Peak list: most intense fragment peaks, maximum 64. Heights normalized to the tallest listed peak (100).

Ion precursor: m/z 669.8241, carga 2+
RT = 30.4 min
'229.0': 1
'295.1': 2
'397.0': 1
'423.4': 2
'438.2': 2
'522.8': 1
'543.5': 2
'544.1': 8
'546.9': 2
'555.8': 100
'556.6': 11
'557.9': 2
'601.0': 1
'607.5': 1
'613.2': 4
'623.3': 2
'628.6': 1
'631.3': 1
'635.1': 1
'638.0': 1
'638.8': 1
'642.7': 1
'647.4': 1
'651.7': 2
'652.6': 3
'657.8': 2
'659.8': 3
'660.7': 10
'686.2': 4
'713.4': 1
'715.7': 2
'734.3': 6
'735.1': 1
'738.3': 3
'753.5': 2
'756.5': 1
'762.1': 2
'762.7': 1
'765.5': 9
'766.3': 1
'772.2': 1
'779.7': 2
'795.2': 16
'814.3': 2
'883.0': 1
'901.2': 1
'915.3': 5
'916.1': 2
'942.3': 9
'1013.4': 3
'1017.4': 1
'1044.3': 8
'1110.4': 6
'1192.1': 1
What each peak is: 544.1 b5; 555.8 y10++; 613.2 y11++; 623.3 y5; 660.7 precursor-H2O++; 738.3 y6; 795.2 y7; 942.3 y8; 1013.4 y9; 1110.4 y10
Sequences that fit:
* IDPAFGDAETFR (0.99)
Elemental formula: C60H87N15O20; Precursor error: +6.3 ppm; Protein: Glycosidase (C8U37_104101, A0A2T5INQ6); Location: 218-229; Taxon: Trichococcus patagoniensis; Observed mass: 1337.634 Da

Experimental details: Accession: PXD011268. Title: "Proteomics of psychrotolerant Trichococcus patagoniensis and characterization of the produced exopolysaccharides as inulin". The sample material stems from Trichococcus patagoniensis. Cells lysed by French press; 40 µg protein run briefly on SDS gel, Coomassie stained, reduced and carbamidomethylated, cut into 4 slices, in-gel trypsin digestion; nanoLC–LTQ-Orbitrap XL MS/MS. Conditions of this sample: strain: DSM 18806T; material: cells; treatment: growth at 0 °C; extract: French press lysate, in-gel tryptic digest; fraction: gel slice b. The digest was prepared with trypsin. How were the ions fragmented? By CID. Fragment m/z values are accurate only to about 0.5.